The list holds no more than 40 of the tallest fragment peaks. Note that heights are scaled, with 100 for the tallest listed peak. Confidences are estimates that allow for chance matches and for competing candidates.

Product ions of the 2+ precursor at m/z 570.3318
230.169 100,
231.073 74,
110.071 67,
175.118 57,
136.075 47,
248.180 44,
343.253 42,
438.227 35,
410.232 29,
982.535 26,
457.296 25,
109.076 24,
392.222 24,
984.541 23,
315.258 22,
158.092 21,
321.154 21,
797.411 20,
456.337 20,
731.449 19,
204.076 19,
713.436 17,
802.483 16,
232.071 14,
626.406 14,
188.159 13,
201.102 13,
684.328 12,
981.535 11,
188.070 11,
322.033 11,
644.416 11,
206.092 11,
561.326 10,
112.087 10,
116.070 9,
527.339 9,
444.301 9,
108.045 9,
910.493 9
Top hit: (tmt)-LLTSSAYR (prob. 99%)
PTMs: a TMT 6/10/11-plex tag on the N-terminus; Formula: C48[13C]4H87N12[15N]O15; Mass error: -5.1 ppm; Intensity explained: 47%; Cleavages seen: 6 of 7; Source protein: ARF GTPase-activating protein GIT2 (Git2, Q9JLQ2); Location: 651-658; Taxon: Mus musculus; Order not shown by the fragments: T3-S4
Matched peaks:
112.087 → imm(R-17)
136.075 → imm(Y)
158.092 → y(1)-17
175.118 → y(1)
230.169 → cleaved tag
315.258 → a(1)
321.154 → y(2)-17
343.253 → b(1)
456.337 → b(2)
561.326 → prec-18^2+
626.406 → b(4)-18
644.416 → b(4)
684.328 → y(6)
713.436 → b(5)-18
731.449 → b(5)
797.411 → y(7)
802.483 → b(6)

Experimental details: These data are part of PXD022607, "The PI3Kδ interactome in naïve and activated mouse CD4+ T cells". Species of origin: Mus musculus. The sample: material: CD4+ T cell blasts; extract: streptavidin affinity purification; mixed: p110δ-AviTag vs control pull-down, unstimulated vs TCR-stimulated. Proteins were subjected to digestion with trypsin. Mass spectrometer Q Exactive Plus, fragmentation HCD.